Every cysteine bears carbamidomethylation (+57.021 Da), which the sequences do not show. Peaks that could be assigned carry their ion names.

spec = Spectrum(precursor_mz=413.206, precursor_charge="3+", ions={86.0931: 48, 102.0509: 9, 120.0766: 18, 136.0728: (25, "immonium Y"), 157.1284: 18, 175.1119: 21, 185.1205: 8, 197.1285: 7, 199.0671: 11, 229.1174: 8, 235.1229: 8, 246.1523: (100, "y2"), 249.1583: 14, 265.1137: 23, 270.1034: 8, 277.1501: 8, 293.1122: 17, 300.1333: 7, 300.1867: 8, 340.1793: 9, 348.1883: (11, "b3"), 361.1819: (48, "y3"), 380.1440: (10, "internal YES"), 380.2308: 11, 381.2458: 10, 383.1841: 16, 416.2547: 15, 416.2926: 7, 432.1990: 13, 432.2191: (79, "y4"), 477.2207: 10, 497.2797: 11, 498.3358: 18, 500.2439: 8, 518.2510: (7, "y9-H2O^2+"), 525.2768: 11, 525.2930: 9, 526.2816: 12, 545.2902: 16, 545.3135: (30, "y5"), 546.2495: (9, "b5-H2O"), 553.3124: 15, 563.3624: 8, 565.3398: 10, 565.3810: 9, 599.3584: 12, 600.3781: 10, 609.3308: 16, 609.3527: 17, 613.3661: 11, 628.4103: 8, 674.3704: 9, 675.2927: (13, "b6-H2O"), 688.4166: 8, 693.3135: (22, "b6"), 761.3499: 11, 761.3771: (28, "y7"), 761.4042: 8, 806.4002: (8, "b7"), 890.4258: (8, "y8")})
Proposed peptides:
1. ALYESELADAR (0.99)
Modifications: none
Elemental formula: C53H84N14O20
Calculated monoisotopic mass: 1236.5986 Da
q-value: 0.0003
Species: Homo sapiens
Stretches of unproven order: A1-Y3, S5-E6, A10-R11

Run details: Species: Homo sapiens. Tryptic digest of 4 µg cell lysate injected directly onto a 2 m, 100 µm i.d. monolithic silica C18 capillary column; 8 h gradient at 500 nL/min; TripleTOF 5600; triplicate measurements. Sample details: strain: induced pluripotent stem cell line 606A1, passage 46; material: cell lysate. Digestion: trypsin. Run on TripleTOF 5600.